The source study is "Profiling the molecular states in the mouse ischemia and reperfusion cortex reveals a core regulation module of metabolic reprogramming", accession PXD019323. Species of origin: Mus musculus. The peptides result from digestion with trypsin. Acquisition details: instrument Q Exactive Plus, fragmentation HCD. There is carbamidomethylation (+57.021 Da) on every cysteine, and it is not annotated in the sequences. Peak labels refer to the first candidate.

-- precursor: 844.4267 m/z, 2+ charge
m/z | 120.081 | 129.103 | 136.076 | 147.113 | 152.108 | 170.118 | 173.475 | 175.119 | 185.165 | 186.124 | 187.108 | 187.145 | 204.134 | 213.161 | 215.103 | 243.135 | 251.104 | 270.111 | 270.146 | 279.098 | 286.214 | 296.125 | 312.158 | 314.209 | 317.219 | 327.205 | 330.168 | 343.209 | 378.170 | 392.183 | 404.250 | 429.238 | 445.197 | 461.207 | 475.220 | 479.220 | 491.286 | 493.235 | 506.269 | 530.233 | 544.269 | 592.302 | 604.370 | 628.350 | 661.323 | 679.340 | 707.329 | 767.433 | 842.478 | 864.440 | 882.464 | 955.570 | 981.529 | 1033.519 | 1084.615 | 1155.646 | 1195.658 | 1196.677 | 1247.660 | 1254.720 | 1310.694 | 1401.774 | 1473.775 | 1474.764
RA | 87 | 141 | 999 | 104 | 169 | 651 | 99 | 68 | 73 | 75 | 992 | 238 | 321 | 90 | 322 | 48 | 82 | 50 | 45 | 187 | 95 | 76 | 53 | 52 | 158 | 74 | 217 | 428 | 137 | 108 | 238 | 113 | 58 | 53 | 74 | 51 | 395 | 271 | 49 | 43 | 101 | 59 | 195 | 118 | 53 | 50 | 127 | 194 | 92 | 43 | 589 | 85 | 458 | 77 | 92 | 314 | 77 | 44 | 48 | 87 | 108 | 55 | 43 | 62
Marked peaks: y1 +K = 147.113, y2 +G = 204.134, y3 +L = 317.219, y4 +S = 404.250, y5 +S = 491.286, y6 +L = 604.370, y7 +Y = 767.433, y8 +D = 882.464, y9 +V = 981.529, y10 +K(+86.04) = 1195.658, y11 +D = 1310.694, y12 +Y = 1473.775, b2 +DV = 215.103, b3 +Y = 378.170, b5 +DK(+86.04) = 707.329, b7++ +VD = 461.207, y1-H2O = 129.103, y2-H2O = 186.124, y8-H2O = 864.440, a2 = 187.108, int(YD-CO) = 251.104, int(YD) = 279.098, int(K(+86.04)V-CO) = 286.214, int(K(+86.04)V) = 314.209, int(DK(+86.04)) = 330.168, int(DYL) = 392.183, int(DK(+86.04)V) = 429.238, int(VYDK(+86.04)) = 592.302, immonium Y = 136.076
Candidate sequences:
  DVYDK(+86.04)VDYLSSLGK | probable, 90%
Molecular formula: C76H118N16O27
Calculated monoisotopic mass: 1686.8352 Da
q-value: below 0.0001
Protein match: Flotillin-2 (Flot2, Q60634)
Observed mass: 1686.839 Da